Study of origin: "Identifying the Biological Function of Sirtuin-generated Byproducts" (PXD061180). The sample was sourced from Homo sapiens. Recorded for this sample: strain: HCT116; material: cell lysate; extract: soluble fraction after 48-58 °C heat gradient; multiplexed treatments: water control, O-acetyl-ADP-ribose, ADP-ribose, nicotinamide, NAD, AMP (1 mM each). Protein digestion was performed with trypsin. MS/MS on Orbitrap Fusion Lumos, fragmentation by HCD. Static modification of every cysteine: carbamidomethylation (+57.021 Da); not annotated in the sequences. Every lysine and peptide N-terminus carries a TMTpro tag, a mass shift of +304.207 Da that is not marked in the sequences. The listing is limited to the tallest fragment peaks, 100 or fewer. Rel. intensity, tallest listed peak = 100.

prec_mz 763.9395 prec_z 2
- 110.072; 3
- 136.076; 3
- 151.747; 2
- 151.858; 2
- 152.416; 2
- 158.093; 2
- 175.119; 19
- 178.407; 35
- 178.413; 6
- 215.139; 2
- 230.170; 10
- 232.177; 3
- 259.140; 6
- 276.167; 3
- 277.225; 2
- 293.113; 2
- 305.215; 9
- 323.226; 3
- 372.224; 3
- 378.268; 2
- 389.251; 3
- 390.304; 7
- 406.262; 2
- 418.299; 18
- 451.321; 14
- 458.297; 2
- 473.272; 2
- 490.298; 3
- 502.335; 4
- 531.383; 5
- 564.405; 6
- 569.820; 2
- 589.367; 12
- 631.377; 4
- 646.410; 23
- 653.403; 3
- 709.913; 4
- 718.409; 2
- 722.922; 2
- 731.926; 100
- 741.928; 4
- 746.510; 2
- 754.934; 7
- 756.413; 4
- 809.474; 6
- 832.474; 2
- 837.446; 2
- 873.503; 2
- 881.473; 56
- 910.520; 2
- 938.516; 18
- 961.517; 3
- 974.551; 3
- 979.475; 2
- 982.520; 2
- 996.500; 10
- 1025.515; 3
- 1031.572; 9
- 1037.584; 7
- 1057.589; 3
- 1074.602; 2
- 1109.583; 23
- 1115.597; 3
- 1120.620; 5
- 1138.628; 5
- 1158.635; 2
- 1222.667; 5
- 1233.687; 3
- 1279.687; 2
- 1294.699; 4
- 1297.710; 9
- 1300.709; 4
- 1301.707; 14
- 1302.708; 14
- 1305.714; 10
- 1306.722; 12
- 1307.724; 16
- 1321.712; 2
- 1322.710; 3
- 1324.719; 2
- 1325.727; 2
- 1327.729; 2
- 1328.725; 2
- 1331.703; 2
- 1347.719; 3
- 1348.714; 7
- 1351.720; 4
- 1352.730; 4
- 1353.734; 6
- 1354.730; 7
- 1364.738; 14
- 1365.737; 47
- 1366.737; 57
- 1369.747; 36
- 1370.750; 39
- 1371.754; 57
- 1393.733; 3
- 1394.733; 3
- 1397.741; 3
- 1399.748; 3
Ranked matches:
1. ILDYEVTLTR (0.99)
PTMs: only the fixed ones
Chemical formula: C63[13C]7H116N14[15N]2O21
Calculated mass: 1525.8676 Da
Mass error: -2.1 ppm
Measured neutral mass: 1525.864 Da
Order not shown by the fragments: none
Fragment annotation: 136.076 = imm Y | 158.093 = y_1-NH3 | 175.119 = y_1 | 259.140 = y_2-NH3 | 276.167 = y_2 | 305.215 = intact tag | 372.224 = y_3-NH3 | 389.251 = y_3 | 390.304 = a_1 | 418.299 = b_1 | 473.272 = y_4-NH3 | 490.298 = y_4 | 531.383 = b_2 | 589.367 = y_5 | 646.410 = b_3 | 718.409 = y_6 | 754.934 = prec-H2O++ | 809.474 = b_4 | 881.473 = y_7 | 910.520 = a_5 | 938.516 = b_5 | 979.475 = y_8-NH3 | 996.500 = y_8 | 1037.584 = b_6 | 1109.583 = y_9 | 1120.620 = b_7-H2O | 1138.628 = b_7